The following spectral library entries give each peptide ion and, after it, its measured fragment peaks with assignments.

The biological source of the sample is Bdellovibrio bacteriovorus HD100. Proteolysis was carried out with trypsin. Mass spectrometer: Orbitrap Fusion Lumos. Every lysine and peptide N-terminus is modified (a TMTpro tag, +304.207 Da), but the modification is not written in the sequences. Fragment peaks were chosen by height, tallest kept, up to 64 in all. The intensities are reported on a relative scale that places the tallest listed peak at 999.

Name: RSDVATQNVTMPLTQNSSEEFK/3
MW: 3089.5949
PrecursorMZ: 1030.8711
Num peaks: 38
202.941 36
207.985 37
226.821 999
243.383 36
263.555 34
265.553 39
299.389 40
305.214 43 intact tag
341.971 42
350.154 35
451.319 89 y1
477.005 47
588.816 142 b8(2+)
598.387 92 y2
606.358 45
638.351 161 b9(2+)
663.381 45 b3
666.870 49
667.363 64
679.869 268 b10-H2O(2+)
688.875 245 b10(2+)
727.427 57 y3
731.868 44
738.636 39
745.385 58 b11-H2O(2+)
745.888 76 b11-NH3(2+)
754.397 134 b11(2+)
856.468 56 y4
943.501 50 y5
1022.563 49
1144.580 55 y7
1145.574 76 y7 13C
1156.062 52
1331.432 46
1479.788 77 a11
1507.784 116 b11
1583.829 48 y11
2981.335 199
Estimated confidence: 0.99

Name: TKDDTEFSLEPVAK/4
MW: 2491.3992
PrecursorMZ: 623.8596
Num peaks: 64
120.081 130 Imm-F
169.133 242 PV-CO internal
197.128 137 PV internal
217.097 37
221.084 146
225.043 205
226.819 117
230.170 41
239.095 350
243.133 43 LE internal
268.165 32 PVA internal
295.103 237
299.061 159
305.214 44 intact tag
313.113 57
355.069 34
357.707 28
359.242 17
359.742 276 y4(2+)
369.121 155
388.287 41
406.261 20 b1
414.250 20
414.752 21
419.785 53 b2(2+)
427.571 60
451.319 387 y1
477.299 126 b3(2+)
511.605 31
522.356 999 y2
534.311 29
534.812 363 b4(2+)
576.331 108 b5-H2O(2+)
585.336 244 b5(2+)
621.424 240 y3
635.860 90
640.852 42 b6-H2O(2+)
649.359 33
649.857 859 b6(2+)
718.477 613 y4
723.391 411 b7(2+)
757.901 701 b8-H2O(2+)
766.907 522 b8(2+)
809.451 65
814.443 130 b9-H2O(2+)
823.448 106 b9(2+)
847.516 41 y5
887.970 226 b10(2+)
908.479 17
913.496 14
1087.591 22
1090.597 24
1138.575 17
1143.590 16
1285.636 16
1353.661 17
1354.658 37
1357.670 18
1359.677 26
1372.671 26
1375.681 18
1614.797 28
1617.799 18
1619.810 22
Estimated confidence: 0.99

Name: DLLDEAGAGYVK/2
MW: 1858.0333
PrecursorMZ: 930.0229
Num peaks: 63
221.258 50
226.810 80
226.825 891
230.170 255
233.180 87
261.933 49
305.214 191 intact tag
388.239 59
388.287 88
391.245 66
420.241 655 b1
451.320 999 y1
481.262 63
491.276 75
505.328 69 a2
509.118 52
533.324 400 b2
548.373 309
550.390 425 y2
601.789 48
605.393 100
646.409 351 b3
647.439 75
662.419 106
666.814 59
713.450 206 y3
737.403 54
745.386 54
761.431 673 b4
770.472 373 y4
783.421 65
841.508 138 y5
862.482 60 a5
866.448 73
890.476 340 b5
898.532 461 y6
908.490 85
908.824 134
921.022 134 precursor-H2O(2+)
933.521 98 a6
961.516 372 b6
969.568 220 y7
1018.536 249 b7
1039.513 92
1053.601 62
1080.596 88 y8-H2O
1089.574 367 b8
1098.612 381 y8
1146.595 286 b9
1213.637 243 y9
1281.663 138 a10
1303.730 63
1309.659 225 b10
1326.724 136 y10
1408.718 342 b11
1439.813 165 y11
1529.577 61
1554.826 82
1629.872 79
1697.905 336
1698.909 609
1701.910 580
1703.924 357
Estimated confidence: 0.99